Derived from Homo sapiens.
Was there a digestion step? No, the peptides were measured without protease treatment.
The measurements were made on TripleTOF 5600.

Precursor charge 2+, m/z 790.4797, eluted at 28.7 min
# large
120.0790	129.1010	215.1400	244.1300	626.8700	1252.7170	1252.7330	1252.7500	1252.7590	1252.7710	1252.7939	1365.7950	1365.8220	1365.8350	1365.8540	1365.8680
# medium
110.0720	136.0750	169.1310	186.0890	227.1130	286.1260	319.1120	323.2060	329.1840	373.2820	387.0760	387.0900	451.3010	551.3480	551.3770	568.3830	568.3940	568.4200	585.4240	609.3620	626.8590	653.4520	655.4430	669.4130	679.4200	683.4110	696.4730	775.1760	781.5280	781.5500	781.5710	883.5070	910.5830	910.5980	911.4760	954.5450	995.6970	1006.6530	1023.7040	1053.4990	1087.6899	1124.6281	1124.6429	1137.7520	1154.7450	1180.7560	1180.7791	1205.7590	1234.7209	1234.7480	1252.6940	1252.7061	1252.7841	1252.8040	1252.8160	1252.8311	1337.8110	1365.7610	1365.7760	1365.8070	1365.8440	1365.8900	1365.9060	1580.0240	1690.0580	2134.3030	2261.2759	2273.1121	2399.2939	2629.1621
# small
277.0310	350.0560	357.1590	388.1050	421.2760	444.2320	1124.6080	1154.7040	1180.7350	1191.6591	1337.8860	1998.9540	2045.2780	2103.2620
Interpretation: KGILRQITLNDLPV
Certainty: 90%
Other contenders: none in contention
Modifications: none
Calculated monoisotopic mass: 1578.9457 Da
Precursor error: -0.6 ppm
Protein match: Peroxiredoxin-4 (PRDX4, Q13162)
Species: Homo sapiens
Residues the ladder does not order: K1-R5, I7-T8, L9-D11, P13-V14
What each peak is: 215.14 -> y2, 329.18 -> int(TLN), 551.38 -> b5-17, 568.39 -> b5, 626.87 -> b11^2, 679.42 -> b6-17, 683.41 -> b12^2, 696.47 -> b6, 910.58 -> b8, 1006.65 -> b9-17, 1234.72 -> b11-18, 1252.73 -> b11, 1337.81 -> a12, 1365.82 -> b12